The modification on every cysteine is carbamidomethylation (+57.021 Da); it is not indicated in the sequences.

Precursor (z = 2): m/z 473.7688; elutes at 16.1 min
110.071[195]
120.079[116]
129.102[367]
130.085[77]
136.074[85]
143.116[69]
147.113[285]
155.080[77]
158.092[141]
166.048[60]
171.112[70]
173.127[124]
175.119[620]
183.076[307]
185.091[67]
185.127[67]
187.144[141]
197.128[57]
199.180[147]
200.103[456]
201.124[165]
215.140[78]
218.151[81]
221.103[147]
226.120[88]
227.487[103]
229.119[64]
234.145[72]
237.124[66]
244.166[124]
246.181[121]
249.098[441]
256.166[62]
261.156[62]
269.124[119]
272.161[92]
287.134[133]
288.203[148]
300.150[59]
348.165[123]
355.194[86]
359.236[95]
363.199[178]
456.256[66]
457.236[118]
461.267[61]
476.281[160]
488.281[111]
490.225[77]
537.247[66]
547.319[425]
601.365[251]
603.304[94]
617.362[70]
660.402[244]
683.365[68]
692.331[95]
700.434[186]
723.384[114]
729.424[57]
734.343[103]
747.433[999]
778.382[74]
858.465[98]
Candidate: AQSLAITSR (confidence 0.99)
Error: -1.4 ppm; Backbone bonds with an ion: 6 of 8; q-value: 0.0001; Protein's organism: Bos taurus
Marked peaks:
- 158.092: y1-NH3
- 173.127: internal SL-CO
- 175.119: y1
- 183.076: b2-NH3
- 185.127: internal LA
- 187.144: internal IT-CO
- 197.128: internal IT-H2O
- 200.103: b2
- 201.124: internal SL
- 215.140: internal IT
- 269.124: b3-H2O
- 272.161: internal SLA
- 287.134: b3
- 363.199: y3
- 476.281: y4
- 547.319: y5
- 660.402: y6
- 729.424: y7-H2O
- 747.433: y7
- 858.465: y8-NH3

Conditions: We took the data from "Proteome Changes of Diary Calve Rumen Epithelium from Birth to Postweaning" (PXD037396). Taxonomy: Bos taurus. The sample: strain: Holstein; material: rumen epithelium. The enzyme used for digestion was trypsin. Instrument: Q Exactive HF; fragmentation: HCD.